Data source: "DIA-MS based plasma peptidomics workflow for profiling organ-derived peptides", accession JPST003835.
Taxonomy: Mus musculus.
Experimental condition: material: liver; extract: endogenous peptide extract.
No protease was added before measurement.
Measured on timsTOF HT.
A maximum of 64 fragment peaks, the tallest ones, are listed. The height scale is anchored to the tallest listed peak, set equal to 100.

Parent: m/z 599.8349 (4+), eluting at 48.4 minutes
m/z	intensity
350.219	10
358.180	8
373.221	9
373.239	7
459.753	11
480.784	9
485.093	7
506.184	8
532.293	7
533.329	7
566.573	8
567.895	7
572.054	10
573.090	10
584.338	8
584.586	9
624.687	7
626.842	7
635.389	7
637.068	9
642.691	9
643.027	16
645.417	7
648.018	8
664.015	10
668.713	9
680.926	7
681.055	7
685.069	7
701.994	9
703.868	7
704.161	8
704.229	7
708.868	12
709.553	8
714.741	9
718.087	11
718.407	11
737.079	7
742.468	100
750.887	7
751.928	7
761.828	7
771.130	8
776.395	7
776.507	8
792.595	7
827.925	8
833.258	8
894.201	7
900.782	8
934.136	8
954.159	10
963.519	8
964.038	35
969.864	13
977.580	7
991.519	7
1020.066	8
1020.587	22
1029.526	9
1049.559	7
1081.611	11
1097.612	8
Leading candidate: PM(+15.99)ILGYWNVRGLTHPIRMLL (prob. 90%)
Molecular formula: C111H178N30O25S2
Calculated monoisotopic mass: 2395.3021 Da
Share of listed intensity explained: 30%
Bond coverage: 6 of 19
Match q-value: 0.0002
Protein match: Glutathione S-transferase Mu 1 (Gstm1, P10649)
Organism: Mus musculus
Stretches of unproven order: P1-M2, G5-L12, T13-H14, I16-L20
Peaks accounted for: 358.180 (b3), 642.691 (y16³⁺), 643.027 (y16³⁺ 13C), 645.417 (y5), 708.868 (b12²⁺), 718.087 (y18³⁺), 742.468 (y6), 750.887 (b13-NH3²⁺), 751.928 (y13-NH3²⁺), 827.925 (b14²⁺), 963.519 (y16²⁺), 1020.066 (y17²⁺)